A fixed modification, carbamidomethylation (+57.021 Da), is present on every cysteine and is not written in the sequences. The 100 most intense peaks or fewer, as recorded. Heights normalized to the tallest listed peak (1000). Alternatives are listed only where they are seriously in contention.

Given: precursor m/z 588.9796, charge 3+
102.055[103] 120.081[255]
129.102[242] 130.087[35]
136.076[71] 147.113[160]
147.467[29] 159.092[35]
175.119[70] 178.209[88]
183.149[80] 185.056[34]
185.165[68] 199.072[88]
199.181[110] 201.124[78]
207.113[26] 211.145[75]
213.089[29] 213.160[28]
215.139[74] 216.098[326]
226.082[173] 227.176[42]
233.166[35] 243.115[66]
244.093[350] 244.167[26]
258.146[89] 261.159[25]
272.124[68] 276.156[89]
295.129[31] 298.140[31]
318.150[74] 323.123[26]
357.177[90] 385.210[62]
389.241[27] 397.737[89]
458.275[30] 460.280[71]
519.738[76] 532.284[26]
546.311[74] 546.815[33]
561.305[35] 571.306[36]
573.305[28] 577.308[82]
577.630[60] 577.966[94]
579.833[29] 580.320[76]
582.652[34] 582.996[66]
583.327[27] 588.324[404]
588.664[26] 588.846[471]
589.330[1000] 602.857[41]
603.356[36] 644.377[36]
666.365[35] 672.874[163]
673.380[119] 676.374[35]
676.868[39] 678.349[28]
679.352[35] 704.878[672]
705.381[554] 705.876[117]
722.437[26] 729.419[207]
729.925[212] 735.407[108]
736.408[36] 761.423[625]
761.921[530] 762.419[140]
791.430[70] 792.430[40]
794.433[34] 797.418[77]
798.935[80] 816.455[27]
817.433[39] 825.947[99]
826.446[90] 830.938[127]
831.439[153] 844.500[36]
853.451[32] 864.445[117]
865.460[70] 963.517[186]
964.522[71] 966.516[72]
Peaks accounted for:
m/z 147.113: y1
m/z 276.156: y2
m/z 389.241: y3
m/z 460.280: y4
m/z 735.407: y6
m/z 864.445: y7
m/z 963.517: y8
m/z 546.311: y9++
m/z 602.857: y10++
m/z 676.374: y11++
m/z 704.878: y12++
m/z 761.423: y13++
m/z 825.947: y14++
m/z 244.093: b2
m/z 357.177: b3
m/z 129.102: y1-H2O
m/z 130.087: y1-NH3
m/z 258.146: y2-H2O
m/z 571.306: y5-NH3
m/z 644.377: y11-CH4SO++
m/z 672.874: y12-CH4SO++
m/z 729.419: y13-CH4SO++
m/z 817.433: y14-NH3++
m/z 226.082: b2-H2O
m/z 966.516: b9-CH4SO
m/z 216.098: a2
m/z 318.150: IGM(ox) internal
m/z 102.055: Imm-E
m/z 120.081: Imm-F
m/z 546.815: y9++ M+1
m/z 603.356: y10++ M+1
m/z 673.380: y12-CH4SO++ M+1
m/z 676.868: y11++ M+1
m/z 705.381: y12++ M+1
m/z 705.876: y12++ M+2
m/z 729.925: y13-CH4SO++ M+1
m/z 736.408: y6 M+1
m/z 761.921: y13++ M+1
m/z 762.419: y13++ M+2
m/z 826.446: y14++ M+1
m/z 865.460: y7 M+1
m/z 964.522: y8 M+1
Call: NEIGM(ox)LKVEFQALEK
Conf.: very high
Order taken from the database: F10-Q11

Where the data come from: Recorded for this sample: run type: standard; material: synthetic tryptic peptide pool. Peptides were fragmented with HCD and the spectra were recorded on Orbitrap Fusion ETD. Origin: chemical peptide synthesis.